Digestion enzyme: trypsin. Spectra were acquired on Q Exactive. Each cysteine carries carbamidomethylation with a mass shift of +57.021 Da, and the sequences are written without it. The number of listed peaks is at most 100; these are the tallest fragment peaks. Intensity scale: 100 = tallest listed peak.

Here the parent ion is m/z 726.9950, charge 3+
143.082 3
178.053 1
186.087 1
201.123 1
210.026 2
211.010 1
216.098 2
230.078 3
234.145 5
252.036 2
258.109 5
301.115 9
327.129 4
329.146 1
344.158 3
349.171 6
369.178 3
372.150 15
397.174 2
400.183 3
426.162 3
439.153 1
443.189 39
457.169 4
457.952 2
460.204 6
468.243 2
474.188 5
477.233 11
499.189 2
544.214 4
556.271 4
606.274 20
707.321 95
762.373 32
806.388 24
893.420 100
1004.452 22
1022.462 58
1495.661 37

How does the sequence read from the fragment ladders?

With a charge of 3+, the precursor at m/z 726.9950 amounts to 2177.963 Da as a neutral molecule.

y series, read from the C-terminus, starting from water plus a proton (19.018):
y2 234.145: +215.127 = a gap that may be K + S (this step gives no order)
y3 349.171: +115.026 = D
y4 477.233: +128.062 = Q
y5 606.274: +129.041 = E
y6 707.321: +101.047 = T
y7 806.388: +99.067 = V
y8 893.420: +87.032 = S
y9 1022.462: +129.042 = E
y(n) 1495.661: +473.199 = a gap, left open
Final y -> MH+: 683.31 = a gap, left open

b fragments, read from the N-terminus, starting with one proton (1.007):
b(n) 143.082: +142.075 = a mass that would fit A + A
b(n) 258.109: +115.027 = D
b(n) 372.150: +114.041 = N
b(n) 443.189: +71.039 = A
b(n) 556.271: +113.082 = L/I

Given the precursor mass, the b ion at 556.271 and the y ion at 1495.661 break bonds that are 128.05 apart: Q

Reading, N- to C-terminus: [142.075]DNALQ[473.199]ESVTEQD[215.127] (unresolved stretches are given as masses). L stands for leucine or isoleucine, which have the same mass.

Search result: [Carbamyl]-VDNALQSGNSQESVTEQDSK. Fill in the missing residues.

[Carbamyl]-V accounts for the 142.075 gap (calc. 142.074).
SGNSQ accounts for the 473.199 gap (calc. 473.187).
SK accounts for the 215.127 gap (calc. 215.127).
The whole peptide comes to 2177.967 Da, against 2177.963 measured.

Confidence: 85%
Peak assignments:
893.420,y8+
707.321,y6+
1022.462,y9+
443.189,b4+
1495.661,y14+
806.388,y7+
1004.452,y9-H2O+
606.274,y5+
372.150,b3+
477.233,y4+
301.115,internal DNA
460.204,y4-NH3+
349.171,y3+
258.109,b2+
234.145,y2+
556.271,b5+
426.162,b4-NH3+
143.082,b1+
344.158,a3+
230.078,internal DN
216.098,internal QS
201.123,internal VT
186.087,internal NA